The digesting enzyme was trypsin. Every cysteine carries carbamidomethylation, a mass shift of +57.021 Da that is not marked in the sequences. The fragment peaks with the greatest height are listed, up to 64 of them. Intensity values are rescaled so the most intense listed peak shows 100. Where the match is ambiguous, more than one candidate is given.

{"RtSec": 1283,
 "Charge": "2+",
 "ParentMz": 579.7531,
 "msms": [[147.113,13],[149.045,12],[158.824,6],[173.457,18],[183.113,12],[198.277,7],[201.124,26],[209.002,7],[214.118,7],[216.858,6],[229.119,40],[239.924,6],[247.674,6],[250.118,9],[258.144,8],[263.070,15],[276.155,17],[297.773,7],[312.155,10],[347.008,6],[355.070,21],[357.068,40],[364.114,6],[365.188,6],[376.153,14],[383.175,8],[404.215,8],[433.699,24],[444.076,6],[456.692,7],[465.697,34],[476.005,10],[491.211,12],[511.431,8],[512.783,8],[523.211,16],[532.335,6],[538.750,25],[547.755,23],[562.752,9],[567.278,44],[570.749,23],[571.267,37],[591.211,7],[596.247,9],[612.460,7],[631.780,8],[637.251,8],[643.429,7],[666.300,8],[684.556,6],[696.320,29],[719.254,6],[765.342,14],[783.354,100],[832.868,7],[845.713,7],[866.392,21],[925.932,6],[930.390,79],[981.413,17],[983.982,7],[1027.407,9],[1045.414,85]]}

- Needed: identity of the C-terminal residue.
  K, that is, lysine.

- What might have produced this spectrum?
  #1 LDM(+15.99)SEYQEK - secure

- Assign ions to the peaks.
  {"147.11": "y1", "201.12": "a2", "229.12": "b2", "258.14": "y2-H2O", "263.07": "int DM(+15.99)", "276.16": "y2", "312.16": "b3-CH4SO", "376.15": "b3", "383.18": "y6-H2O²⁺", "404.22": "y3", "433.70": "y7-CH4SO²⁺", "456.69": "y7-H2O²⁺", "465.70": "y7²⁺", "491.21": "y8-CH4SO²⁺", "523.21": "y8²⁺", "547.76": "precursor-CH4SO²⁺", "567.28": "y4", "570.75": "precursor-H2O²⁺", "696.32": "y5", "765.34": "y6-H2O", "783.35": "y6", "866.39": "y7-CH4SO", "930.39": "y7", "981.41": "y8-CH4SO", "1027.41": "y8-H2O", "1045.41": "y8"}

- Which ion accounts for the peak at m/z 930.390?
  m/z: 930.390 | Ion: y7 | Description: the last 7 residues (MSEYQEK), charge 1+